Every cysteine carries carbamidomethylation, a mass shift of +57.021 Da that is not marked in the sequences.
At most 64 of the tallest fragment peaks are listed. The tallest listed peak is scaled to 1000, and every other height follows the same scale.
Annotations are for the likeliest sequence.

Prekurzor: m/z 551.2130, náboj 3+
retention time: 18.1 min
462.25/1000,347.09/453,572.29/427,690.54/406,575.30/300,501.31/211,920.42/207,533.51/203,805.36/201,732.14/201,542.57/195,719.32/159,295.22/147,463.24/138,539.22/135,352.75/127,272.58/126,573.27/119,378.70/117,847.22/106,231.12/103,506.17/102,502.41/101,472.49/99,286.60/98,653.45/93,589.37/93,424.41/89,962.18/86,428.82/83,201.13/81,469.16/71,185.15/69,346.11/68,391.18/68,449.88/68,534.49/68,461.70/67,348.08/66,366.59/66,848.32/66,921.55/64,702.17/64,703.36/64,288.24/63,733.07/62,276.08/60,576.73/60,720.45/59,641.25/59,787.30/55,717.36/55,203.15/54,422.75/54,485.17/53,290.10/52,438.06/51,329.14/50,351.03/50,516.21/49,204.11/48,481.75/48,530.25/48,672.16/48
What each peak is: 290.10 -> y2 +DR; 347.09 -> y3 +G; 462.25 -> y4 +D; 575.30 -> y5 +I; 288.24 -> y5²⁺; 690.54 -> y6 +D; 805.36 -> y7 +D; 920.42 -> y8 +D; 501.31 -> b5; 572.29 -> b6 +A; 286.60 -> b6²⁺; 366.59 -> b7²⁺ +C; 847.22 -> b8 +D; 424.41 -> b8²⁺; 481.75 -> b9²⁺ +D; 539.22 -> b10²⁺ +D; 530.25 -> b10-H2O²⁺; 653.45 -> b12²⁺ or y12-H2O²⁺; 463.24 -> y4 iso1; 573.27 -> b6 iso1; 848.32 -> b8 iso1; 921.55 -> y8 iso1
Interpretation: DGRGDACDDDIDGDR
Conf.: very strong, 99%
Close rivals: none
Mods: only the fixed ones | Chemical formula: C60H94N22O31S | Calculated monoisotopic mass: 1650.6176 Da | Matched intensity: 55% | Observed mass: 1650.617 Da | Order taken from the database: D1-D5, D14-R15

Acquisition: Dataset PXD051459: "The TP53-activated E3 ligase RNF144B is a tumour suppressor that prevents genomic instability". The sample was sourced from Mus musculus. Experimental condition: material: oncogene-expressing (E1A, HRas G12V) mouse embryonic fibroblasts; genotype: control shRNA (Renilla); medium: DMEM with 10% FBS. Digestion was done with trypsin. Precursors were fragmented using HCD; instrument: Orbitrap Eclipse. Expect fragment mass errors of up to 0.5 m/z.